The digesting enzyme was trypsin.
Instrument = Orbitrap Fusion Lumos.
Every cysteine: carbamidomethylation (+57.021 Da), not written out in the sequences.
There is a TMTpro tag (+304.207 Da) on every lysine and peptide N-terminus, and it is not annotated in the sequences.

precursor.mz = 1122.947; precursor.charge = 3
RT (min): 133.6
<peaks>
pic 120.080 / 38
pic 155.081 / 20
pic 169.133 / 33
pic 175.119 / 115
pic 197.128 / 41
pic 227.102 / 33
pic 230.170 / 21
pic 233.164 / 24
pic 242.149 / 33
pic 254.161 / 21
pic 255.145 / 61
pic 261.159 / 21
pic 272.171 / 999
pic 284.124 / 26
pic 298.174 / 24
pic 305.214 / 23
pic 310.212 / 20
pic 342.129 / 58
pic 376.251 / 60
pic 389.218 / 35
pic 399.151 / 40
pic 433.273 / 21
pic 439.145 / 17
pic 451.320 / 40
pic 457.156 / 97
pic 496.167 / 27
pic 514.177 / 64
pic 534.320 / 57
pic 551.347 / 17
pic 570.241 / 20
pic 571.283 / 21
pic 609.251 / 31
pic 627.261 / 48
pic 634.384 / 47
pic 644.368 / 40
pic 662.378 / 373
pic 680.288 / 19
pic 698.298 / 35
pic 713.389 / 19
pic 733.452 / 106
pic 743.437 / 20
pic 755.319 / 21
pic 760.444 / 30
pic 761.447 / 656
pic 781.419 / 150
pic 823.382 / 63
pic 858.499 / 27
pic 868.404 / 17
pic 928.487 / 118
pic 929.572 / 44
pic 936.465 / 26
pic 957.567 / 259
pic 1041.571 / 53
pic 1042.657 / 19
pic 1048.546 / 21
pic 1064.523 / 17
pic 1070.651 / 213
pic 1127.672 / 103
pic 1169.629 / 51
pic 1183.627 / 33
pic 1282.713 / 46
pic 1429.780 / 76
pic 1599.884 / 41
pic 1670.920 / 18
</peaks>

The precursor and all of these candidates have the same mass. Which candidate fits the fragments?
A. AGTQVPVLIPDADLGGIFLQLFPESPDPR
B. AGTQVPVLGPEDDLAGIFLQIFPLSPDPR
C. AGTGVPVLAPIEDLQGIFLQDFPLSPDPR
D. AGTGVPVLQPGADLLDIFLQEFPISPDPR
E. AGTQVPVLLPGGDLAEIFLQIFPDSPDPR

B. b and y ions that find a matching peak: 11 for A, 20 for B, 9 for C, 9 for D and 11 for E.

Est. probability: 99%
Peak annotations:
| m/z | ion |
|---|---|
| 120.080 | immonium F |
| 155.081 | GP internal |
| 169.133 | VP-CO internal |
| 175.119 | y1 |
| 197.128 | VP internal |
| 227.102 | PE internal |
| 233.164 | IF-CO internal |
| 242.149 | LQ internal |
| 254.161 | y2-H2O |
| 255.145 | y2-NH3 |
| 261.159 | IF internal |
| 272.171 | y2 |
| 284.124 | GPE internal |
| 298.174 | PLS internal |
| 305.214 | intact tag |
| 310.212 | PVL internal |
| 342.129 | PED internal |
| 376.251 | b1 |
| 389.218 | FLQ internal |
| 399.151 | GPED internal |
| 433.273 | b2 |
| 457.156 | PEDD internal |
| 534.320 | b3 |
| 570.241 | PEDDL internal |
| 571.283 | y5 |
| 634.384 | a4 |
| 644.368 | b4-H2O |
| 662.378 | b4 |
| 733.452 | a5 |
| 743.437 | b5-H2O |
| 761.447 | b5 |
| 781.419 | y7 |
| 858.499 | b6 |
| 928.487 | y8 |
| 929.572 | a7 |
| 957.567 | b7 |
| 1041.571 | y9 |
| 1042.657 | a8 |
| 1070.651 | b8 |
| 1127.672 | b9 |
| 1169.629 | y10 |
| 1282.713 | y11 |
| 1429.780 | y12 |
| 1599.884 | y14 |
| 1670.920 | y15 |